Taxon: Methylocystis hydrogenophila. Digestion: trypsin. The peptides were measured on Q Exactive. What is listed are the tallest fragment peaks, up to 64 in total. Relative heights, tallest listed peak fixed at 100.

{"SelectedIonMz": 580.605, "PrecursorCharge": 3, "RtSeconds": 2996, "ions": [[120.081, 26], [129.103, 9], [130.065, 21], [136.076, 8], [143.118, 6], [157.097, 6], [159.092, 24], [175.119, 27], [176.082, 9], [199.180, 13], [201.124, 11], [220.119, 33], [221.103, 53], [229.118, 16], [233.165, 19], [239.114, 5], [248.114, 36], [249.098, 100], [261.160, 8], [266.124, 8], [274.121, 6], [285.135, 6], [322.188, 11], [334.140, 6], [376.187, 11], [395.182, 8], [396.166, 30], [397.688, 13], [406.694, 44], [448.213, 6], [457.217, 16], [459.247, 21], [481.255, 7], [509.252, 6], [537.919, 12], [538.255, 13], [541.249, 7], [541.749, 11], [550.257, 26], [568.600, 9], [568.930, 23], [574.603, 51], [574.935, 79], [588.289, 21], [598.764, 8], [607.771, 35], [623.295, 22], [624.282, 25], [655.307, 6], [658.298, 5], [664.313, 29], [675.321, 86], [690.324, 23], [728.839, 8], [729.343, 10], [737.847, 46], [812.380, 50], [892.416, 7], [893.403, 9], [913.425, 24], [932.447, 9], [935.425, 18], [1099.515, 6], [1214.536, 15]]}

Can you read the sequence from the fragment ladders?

The neutral mass is 1738.793 Da for the 3+ precursor at m/z 580.605.

In the y series, reading runs from the C-terminus and begins at water plus a proton (19.018):
y1 175.119: +156.101 = R
y2 322.188: +147.069 = F
y3 459.247: +137.059 = H
y4 588.289: +129.042 = E
y5 675.321: +87.032 = S
y6 812.380: +137.059 = H
y7 913.425: +101.045 = T
y8 1099.515: +186.090 = W
y9 1214.536: +115.021 = D
From the end of the y ladder to the whole peptide (MH+): 525.26 = a gap, left open

Reading, N- to C-terminus: [gap 525.26]DWTHSEHFR (unresolved stretches are given as masses).

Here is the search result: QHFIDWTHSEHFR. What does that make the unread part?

Gap 525.26 -> QHFI (525.270)
Peptide mass: 1738.796 Da (calculated).

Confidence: very strong, 99%
Fragment matches:
b2-NH3+: 249.10
y5+: 675.32
p-NH3+++: 574.94
int. TH-H2O: 221.10
p-H2O+++: 574.60
y6+: 812.38
y11++: 737.85
y6++: 406.69
b2-H2O+: 248.11
y9++: 607.77
b3-NH3+: 396.17
y10++: 664.31
y1+: 175.12
imm(F): 120.08
y8++: 550.26
b5-NH3+: 624.28
y7+: 913.43
imm(W): 159.09
b5-H2O+: 623.30
y4+: 588.29
y3+: 459.25
int. FI-CO: 233.17
y7++: 457.22
int. ID: 229.12
y9+: 1214.54
y6-H2O++: 397.69
y12+++ isotope: 538.26
y12+++: 537.92
int. FID: 376.19
y2+: 322.19
y8-NH3++: 541.75
int. ID-CO: 201.12
y11-H2O++ isotope: 729.34
b2+: 266.12
y11-H2O++: 728.84
int. FI: 261.16
b3-H2O+: 395.18
y9-H2O++: 598.76
y8-H2O++: 541.25
int. HF: 285.14
y10-H2O++: 655.31
y8+: 1099.52
y7-H2O++: 448.21
b4-NH3+: 509.25
int. TH: 239.11
y5-NH3+: 658.30